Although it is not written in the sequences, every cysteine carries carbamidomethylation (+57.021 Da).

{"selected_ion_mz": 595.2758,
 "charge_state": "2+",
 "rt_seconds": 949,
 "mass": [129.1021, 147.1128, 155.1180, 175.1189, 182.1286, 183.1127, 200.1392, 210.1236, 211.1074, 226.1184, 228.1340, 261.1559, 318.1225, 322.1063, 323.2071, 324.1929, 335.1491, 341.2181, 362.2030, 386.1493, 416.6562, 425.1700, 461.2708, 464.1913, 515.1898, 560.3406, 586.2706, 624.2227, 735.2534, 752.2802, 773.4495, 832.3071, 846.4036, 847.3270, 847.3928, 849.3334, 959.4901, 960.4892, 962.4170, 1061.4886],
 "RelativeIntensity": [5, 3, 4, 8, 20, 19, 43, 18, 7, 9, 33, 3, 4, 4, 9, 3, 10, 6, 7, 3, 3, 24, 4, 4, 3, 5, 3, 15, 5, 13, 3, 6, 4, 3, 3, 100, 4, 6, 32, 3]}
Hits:
1. QVLPQCECR: 99%
Modifications: only the fixed ones
Elemental formula: C47H80N16O16S2
Mass error: -0.8 ppm
Matched intensity: 79%
Bond coverage: 8 of 8
Protein match: Integrin beta-2 (ITGB2, P05107)
Position in protein: 440-448
Precursor neutral mass: 1188.537 Da
What each peak is:
175.1189	y1
335.1491	y2
464.1913	y3
624.2227	y4
752.2802	y5
849.3334	y6
425.1700	y6 2+
962.4170	y7
1061.4886	y8
228.1340	b2
341.2181	b3
318.1225	y2-NH3
735.2534	y5-NH3
832.3071	y6-NH3
416.6562	y6-NH3 2+
210.1236	b2-H2O
211.1074	b2-NH3
323.2071	b3-H2O
324.1929	b3-NH3
200.1392	a2
586.2706	prec-H2O 2+
226.1184	internal PQ
386.1493	internal PQC
515.1898	internal PQCE
Probable co-eluting peptide: ADTGANVVVTGGK, 2+, precursor 594.81. Ions: y1 147.1128, y3 261.1559, y4 362.2030, y5 461.2708, y6 560.3406, y8 773.4495

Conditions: The sample was prepared from Homo sapiens. Experimental condition: clinical group: histologically normal; time: adult; material: monocytes; extract: basic reversed-phase peptide fractionation; method: basic reversed-phase fractionation, LTQ Orbitrap Elite; fraction: 26. Fragmentation type: HCD.